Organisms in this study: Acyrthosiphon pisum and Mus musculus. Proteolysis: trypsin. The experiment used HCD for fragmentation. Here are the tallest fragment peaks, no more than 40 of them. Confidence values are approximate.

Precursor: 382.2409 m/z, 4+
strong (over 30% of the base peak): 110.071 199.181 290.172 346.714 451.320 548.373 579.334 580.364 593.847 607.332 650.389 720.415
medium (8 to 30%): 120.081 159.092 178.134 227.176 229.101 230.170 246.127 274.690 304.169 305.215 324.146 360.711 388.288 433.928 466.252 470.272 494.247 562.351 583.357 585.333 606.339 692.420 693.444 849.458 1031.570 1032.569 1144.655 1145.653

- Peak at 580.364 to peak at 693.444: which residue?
  The gap comes to 113.080. The residue that fits is leucine or isoleucine (L/I), residue mass 113.084.

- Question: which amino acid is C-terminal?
  Lysine (K).

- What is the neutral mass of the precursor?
  The calculation (m/z − 1.00728) × 4 returns 1524.934 Da.

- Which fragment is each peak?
  - 110.071: immonium H
- 199.181: a2
- 227.176: b2
- 305.215: cleaved tag
- 433.928: y8 3+
- 451.320: y1
- 470.272: IARE internal
- 494.247: AREH internal
- 562.351: y2-H2O
- 580.364: y2
- 585.333: y7-NH3 2+
- 593.847: y7 2+
- 650.389: y8 2+
- 693.444: y3

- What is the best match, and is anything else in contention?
  LIIAREHIEK(tmtpro) - 0.99

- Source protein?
  Medium-chain specific acyl-CoA dehydrogenase, mitochondrial (Acadm, P45952, Mus musculus), residues 409 to 418.

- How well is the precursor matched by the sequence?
  From the calculated m/z, 382.2401, an error of +2.1 ppm follows.